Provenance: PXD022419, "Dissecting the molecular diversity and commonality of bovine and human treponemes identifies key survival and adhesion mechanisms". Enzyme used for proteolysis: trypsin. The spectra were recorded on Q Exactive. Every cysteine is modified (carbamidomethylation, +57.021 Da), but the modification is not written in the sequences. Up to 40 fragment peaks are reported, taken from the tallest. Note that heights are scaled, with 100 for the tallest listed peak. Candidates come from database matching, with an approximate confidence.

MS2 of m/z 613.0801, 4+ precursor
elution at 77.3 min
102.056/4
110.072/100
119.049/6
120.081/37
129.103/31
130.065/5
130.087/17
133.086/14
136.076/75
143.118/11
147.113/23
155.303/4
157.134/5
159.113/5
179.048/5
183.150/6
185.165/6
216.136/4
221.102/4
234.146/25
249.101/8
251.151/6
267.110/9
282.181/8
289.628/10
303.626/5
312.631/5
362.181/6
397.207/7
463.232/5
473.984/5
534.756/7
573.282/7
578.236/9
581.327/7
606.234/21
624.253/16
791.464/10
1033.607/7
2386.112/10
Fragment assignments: {"147.113": "y_1 +K", "234.146": "y_2 +S", "397.207": "y_3 +Y", "581.327": "y_5 +AL", "791.464": "y_7 +PL", "1033.607": "y_9 +IE", "267.110": "b_2 +EH", "624.253": "b_5 +GYH", "312.631": "b_5^2+", "129.103": "y_1-H2O", "130.087": "y_1-NH3", "216.136": "y_2-H2O", "249.101": "b_2-H2O", "606.234": "b_5-H2O", "303.626": "b_5-H2O^2+", "102.056": "a_1", "251.151": "int(HL)", "282.181": "int(PLA)", "110.072": "imm. H", "136.076": "imm. Y"}
Candidate peptides:
1) EHGYHLVSVGTVHIEPLALYSK [90%]
Theoretical neutral mass: 2448.2801 Da
Share of listed intensity explained: 70%
Bond coverage: 8 of 21
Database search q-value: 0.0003
Stretches of unproven order: E1-H2, G3-H5, L6-H13, I14-E15, P16-L17, A18-L19